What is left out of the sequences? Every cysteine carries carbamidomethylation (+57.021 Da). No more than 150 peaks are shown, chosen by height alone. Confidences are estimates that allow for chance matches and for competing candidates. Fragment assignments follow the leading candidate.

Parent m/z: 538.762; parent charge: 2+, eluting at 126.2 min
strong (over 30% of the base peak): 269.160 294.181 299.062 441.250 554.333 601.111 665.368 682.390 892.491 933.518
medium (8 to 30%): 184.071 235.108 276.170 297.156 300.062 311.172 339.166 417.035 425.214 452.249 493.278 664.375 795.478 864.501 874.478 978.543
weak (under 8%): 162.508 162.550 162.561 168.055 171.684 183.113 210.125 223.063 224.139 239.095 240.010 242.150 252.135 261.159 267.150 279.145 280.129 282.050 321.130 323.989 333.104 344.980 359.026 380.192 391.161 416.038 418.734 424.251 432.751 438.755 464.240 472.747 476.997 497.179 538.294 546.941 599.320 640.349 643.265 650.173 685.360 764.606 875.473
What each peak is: 294.181: y2 +FK | 441.250: y3 +F | 554.333: y4 +L | 682.390: y5 +Q | 795.478: y6 +L | 282.050: b2 +NS(+79.97) | 276.170: y2-H2O | 269.160: y4-NH3^2+ | 665.368: y5-NH3 | 864.501: y7-H3PO4 | 432.751: y7-H3PO4^2+ | 184.071: b2-H3PO4 | 297.156: b3-H3PO4 | 425.214: b4-H3PO4
Peptide: NS(+79.97)LQLFFK
Reliability: secure
Modified residues: phosphorylation on S2
Formula: C48H74N11O15P
Explained intensity: 36%
Bond coverage: 5 of 7
Observed mass: 1075.509 Da
Stretches of unproven order: N1-S2, F7-K8

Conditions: Source organism: Carassius carassius. Conditions of this sample: material: brain; extract: phosphopeptides (TiO2 enrichment). The sample was digested using trypsin. The instrument used was Q Exactive.